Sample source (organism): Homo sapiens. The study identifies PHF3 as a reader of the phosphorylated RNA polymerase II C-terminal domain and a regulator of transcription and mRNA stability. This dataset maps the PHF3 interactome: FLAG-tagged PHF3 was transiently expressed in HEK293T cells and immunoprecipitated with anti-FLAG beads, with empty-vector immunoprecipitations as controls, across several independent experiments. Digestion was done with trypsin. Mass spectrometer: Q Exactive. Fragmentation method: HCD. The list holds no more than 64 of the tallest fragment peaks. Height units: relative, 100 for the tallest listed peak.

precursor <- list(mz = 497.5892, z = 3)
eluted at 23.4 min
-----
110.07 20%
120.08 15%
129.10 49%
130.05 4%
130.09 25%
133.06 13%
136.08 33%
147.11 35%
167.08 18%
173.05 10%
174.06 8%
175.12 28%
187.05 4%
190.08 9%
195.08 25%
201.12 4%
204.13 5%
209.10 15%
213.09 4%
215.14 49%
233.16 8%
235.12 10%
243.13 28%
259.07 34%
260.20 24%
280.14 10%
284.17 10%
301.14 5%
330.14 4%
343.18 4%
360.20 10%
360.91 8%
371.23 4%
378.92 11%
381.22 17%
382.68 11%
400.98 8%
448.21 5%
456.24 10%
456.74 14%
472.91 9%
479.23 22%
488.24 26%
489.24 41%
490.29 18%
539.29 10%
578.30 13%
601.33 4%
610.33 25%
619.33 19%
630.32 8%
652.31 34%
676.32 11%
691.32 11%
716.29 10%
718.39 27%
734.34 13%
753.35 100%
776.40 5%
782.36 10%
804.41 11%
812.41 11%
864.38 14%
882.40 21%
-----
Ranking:
1. AHAAQVTCVAASPHK [secure, 99%]
Theoretical neutral mass: 1489.7460 Da | Bond coverage: 11 of 14 | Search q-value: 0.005 | From protein: Methylosome protein WDR77 (WDR77, Q9BQA1) | Species: Homo sapiens | Observed mass: 1489.746 Da | Order not shown by the fragments: A1-H2, A4-Q5, A11-S12
Fragment matches: y(1) +K (147.11), y(2) +H (284.17), y(3) +P (381.22), y(5) +AS (539.29), y(6) +A (610.33), y(8) +CV (812.41), b(2) +AH (209.10), b(3) +A (280.14), b(5) +AQ (479.23), b(6) +V (578.30), b(8) +TC (782.36), y(1)-H2O (129.10), y(1)-NH3 (130.09), b(8)-H2O^2+ (382.68), H immonium (110.07)